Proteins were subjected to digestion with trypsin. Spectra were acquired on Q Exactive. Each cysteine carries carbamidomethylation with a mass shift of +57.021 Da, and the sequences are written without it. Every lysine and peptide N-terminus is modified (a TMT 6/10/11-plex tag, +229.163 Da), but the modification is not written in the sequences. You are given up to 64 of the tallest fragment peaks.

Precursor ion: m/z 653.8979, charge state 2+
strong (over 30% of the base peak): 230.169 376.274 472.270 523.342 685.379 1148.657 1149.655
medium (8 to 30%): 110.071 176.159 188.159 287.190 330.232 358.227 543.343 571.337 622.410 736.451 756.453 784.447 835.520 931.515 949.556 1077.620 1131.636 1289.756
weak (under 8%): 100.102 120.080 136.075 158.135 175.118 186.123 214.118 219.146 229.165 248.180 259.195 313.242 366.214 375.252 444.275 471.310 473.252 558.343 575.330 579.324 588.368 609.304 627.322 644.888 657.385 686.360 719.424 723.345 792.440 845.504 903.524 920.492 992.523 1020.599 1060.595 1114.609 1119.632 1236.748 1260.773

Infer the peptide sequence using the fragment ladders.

Precursor (2+) at m/z 653.8979: neutral mass 1305.781 Da.

y ions: C-terminus first, starting mass water plus a proton (19.018):
y1 376.274: +357.256 = K(+229.16)
y2 523.342: +147.068 = F
y3 622.410: +99.068 = V
y4 736.451: +114.041 = N
y5 835.520: +99.069 = V
y6 949.556: +114.036 = N
y7 1020.599: +71.043 = A
From the last y ion to the intact peptide (MH+): 286.19 = G with the terminal +229.16

The b ions, taken from the N-terminus, build up from a proton (1.007):
b1 287.190: +286.183 = G with the terminal +229.16
b2 358.227: +71.037 = A
b3 472.270: +114.043 = N
b4 571.337: +99.067 = V
b5 685.379: +114.042 = N
b6 784.447: +99.068 = V
b7 931.515: +147.068 = F
Delta mass, final b ion to full peptide (MH+ minus water): 357.26 = K(+229.16)

For the matched peptide, GANVNVFK, the calculated mass is 1305.781 Da.

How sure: 99%
Fragment annotation: imm F (120.080); int. NV-CO (186.123); int. NV (214.118); tag ion (230.169); a1 (259.195); b1 (287.190); a2 (330.232); b2 (358.227); y1 (376.274); a3 (444.275); b3 (472.270); y2 (523.342); a4 (543.343); b4 (571.337); y3 (622.410); prec-H2O^2+ (644.888); a5 (657.385); b5 (685.379); y4-NH3 (719.424); y4 (736.451); a6 (756.453); b6 (784.447); y5 (835.520); a7 (903.524); b7 (931.515); y6 (949.556); y7 (1020.599)